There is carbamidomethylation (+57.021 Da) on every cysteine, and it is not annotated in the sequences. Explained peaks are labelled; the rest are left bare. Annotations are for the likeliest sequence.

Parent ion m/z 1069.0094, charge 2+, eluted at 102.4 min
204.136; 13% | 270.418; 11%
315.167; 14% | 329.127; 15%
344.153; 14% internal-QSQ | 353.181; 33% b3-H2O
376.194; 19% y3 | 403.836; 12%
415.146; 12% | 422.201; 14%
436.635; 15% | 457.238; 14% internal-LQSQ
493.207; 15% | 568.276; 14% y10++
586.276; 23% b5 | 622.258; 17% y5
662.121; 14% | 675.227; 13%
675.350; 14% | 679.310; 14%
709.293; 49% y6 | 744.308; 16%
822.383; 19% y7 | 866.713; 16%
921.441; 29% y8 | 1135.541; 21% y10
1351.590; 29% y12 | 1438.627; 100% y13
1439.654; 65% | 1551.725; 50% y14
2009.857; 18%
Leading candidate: ELQSQISDTS[+27.9949]VVLSMDNSR
Posterior probability: 0.65
Lower-ranked matches: ELQSQISDT[+27.9949]SVVLSMDNSR 0.20
The fragments leave the site open.

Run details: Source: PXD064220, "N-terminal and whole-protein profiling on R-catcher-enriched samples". organism=Homo sapiens. Recorded for this sample: material: cell line lysate, R-catcher-enriched proteins; treatment: R-catcher pull-down (N-terminal arginylation binder); extract: whole-protein tryptic digest, high-pH RPLC fractionated; fraction: high-pH fraction 01. The protease used was trypsin. The spectra come from Q Exactive, and fragmentation was by HCD.